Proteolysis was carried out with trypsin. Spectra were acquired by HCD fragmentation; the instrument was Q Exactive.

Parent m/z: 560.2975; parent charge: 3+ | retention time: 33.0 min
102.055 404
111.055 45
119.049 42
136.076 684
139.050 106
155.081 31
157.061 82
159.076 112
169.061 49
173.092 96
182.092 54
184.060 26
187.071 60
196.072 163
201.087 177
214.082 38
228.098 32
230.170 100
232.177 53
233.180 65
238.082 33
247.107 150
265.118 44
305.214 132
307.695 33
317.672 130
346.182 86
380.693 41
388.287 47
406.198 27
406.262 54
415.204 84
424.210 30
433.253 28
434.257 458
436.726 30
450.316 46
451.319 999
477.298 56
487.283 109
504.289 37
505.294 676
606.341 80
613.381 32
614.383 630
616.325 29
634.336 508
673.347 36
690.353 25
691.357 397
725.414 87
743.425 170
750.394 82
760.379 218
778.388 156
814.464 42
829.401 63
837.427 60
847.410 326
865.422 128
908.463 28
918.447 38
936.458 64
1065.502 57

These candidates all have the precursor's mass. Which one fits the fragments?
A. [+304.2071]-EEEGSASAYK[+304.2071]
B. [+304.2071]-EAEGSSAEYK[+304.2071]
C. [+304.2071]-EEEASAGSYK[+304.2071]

Option B. Matched b and y ions by option: 5 for A, 13 for B and 5 for C.

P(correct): 0.99
Matched peaks: 102.055 -> immonium E, 136.076 -> immonium Y, 159.076 -> int. SA, 169.061 -> int. EG-H2O, 173.092 -> int. AE-CO, 187.071 -> int. EG, 201.087 -> int. AE, 305.214 -> intact tag, 307.695 -> y2²⁺, 406.262 -> a1, 434.257 -> b1, 451.319 -> y1, 477.298 -> a2, 487.283 -> b2-H2O, 505.294 -> b2, 606.341 -> a3, 614.383 -> y2, 616.325 -> b3-H2O, 634.336 -> b3, 673.347 -> b4-H2O, 691.357 -> b4, 725.414 -> y3-H2O, 743.425 -> y3, 750.394 -> a5, 760.379 -> b5-H2O, 778.388 -> b5, 814.464 -> y4, 837.427 -> a6, 847.410 -> b6-H2O, 865.422 -> b6, 908.463 -> a7, 918.447 -> b7-H2O, 936.458 -> b7, 1065.502 -> b8